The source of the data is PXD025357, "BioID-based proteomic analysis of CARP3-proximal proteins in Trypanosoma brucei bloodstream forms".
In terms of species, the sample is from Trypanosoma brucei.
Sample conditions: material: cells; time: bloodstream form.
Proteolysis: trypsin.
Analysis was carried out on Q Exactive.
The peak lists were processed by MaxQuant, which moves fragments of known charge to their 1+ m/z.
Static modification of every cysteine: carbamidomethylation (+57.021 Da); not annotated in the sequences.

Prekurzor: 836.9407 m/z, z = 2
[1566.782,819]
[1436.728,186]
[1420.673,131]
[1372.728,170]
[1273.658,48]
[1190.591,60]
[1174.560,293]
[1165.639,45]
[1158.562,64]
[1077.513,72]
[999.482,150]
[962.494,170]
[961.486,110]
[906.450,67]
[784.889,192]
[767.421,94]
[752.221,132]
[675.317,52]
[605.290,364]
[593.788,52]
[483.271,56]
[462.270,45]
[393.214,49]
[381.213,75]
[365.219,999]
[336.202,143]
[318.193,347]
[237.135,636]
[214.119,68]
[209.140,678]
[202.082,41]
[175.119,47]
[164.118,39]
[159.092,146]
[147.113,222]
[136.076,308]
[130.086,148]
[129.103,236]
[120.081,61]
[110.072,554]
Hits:
* HVVFGQVLEGM[+15.9949]DVVK, highly likely, 90%
PTMs: oxidation on M11; Error: +0.8 ppm; Share of listed intensity explained: 43%; Bond coverage: 5 of 14; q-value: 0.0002; From protein: Peptidyl-prolyl cis-trans isomerase (Tb11.03.0250, Q387G2); Protein positions: 139-153; Species: Trypanosoma brucei; Observed mass: 1671.867 Da
Marked peaks: 147.113 = y1+, 906.450 = y8+, 1190.591 = y11+, 1436.728 = y13+, 237.135 = b2+, 336.202 = b3+, 483.271 = b4+, 767.421 = b7+, 129.103 = y1-H2O+, 130.086 = y1-NH3+, 318.193 = b3-H2O+, 209.140 = a2+, 110.072 = immonium H, 120.081 = immonium F